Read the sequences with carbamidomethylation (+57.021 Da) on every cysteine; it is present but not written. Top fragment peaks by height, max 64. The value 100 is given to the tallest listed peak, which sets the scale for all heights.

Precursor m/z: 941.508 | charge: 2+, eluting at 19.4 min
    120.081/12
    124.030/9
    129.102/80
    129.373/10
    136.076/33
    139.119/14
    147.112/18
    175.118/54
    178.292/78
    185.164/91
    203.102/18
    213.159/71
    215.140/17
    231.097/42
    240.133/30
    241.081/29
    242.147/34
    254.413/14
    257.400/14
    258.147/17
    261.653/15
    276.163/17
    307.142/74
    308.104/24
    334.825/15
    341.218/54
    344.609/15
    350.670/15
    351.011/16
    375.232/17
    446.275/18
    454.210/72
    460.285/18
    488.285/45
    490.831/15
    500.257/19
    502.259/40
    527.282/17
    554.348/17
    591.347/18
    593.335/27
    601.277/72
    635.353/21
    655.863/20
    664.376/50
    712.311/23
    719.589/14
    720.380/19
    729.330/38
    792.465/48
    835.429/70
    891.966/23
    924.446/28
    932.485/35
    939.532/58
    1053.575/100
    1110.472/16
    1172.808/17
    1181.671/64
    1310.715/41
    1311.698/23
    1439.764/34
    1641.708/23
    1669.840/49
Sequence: VITEEEKNFKAFASLR
Chance of being right: 99%
Calculated mass: 1880.9996 Da
Backbone bonds with an ion: 13 of 15
Protein: Large ribosomal subunit protein eL13 (Rpl13, P47963)
Order not shown by the fragments: T3-E4, S14-L15
Fragment assignments:
| m/z | ion |
|---|---|
| 175.12 | y1+ |
| 375.23 | y3+ |
| 446.28 | y4+ |
| 593.34 | y5+ |
| 664.38 | y6+ |
| 792.47 | y7+ |
| 939.53 | y8+ |
| 1053.58 | y9+ |
| 527.28 | y9++ |
| 1181.67 | y10+ |
| 591.35 | y10++ |
| 1310.72 | y11+ |
| 655.86 | y11++ |
| 1439.76 | y12+ |
| 720.38 | y12++ |
| 1669.84 | y14+ |
| 835.43 | y14++ |
| 891.97 | y15++ |
| 213.16 | b2+ |
| 185.16 | a2+ |
| 932.49 | p-H2O++ |
| 203.10 | TE-CO internal |
| 215.14 | IT internal |
| 231.10 | TE internal |
| 120.08 | immonium F |

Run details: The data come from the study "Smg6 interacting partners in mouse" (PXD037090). Taxon: Mus musculus. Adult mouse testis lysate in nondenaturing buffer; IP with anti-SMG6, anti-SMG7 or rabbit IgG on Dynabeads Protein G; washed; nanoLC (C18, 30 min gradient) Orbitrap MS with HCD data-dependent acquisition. Recorded for this sample: material: chromatoid body from testis; genotype: Smg6 germ-cell conditional knockout (Ngn3-Cre); extract: DDX4 immunoprecipitation (chromatoid body isolation). Protein digestion was performed with trypsin. Mass spectrometer LTQ Orbitrap Elite, fragmentation HCD.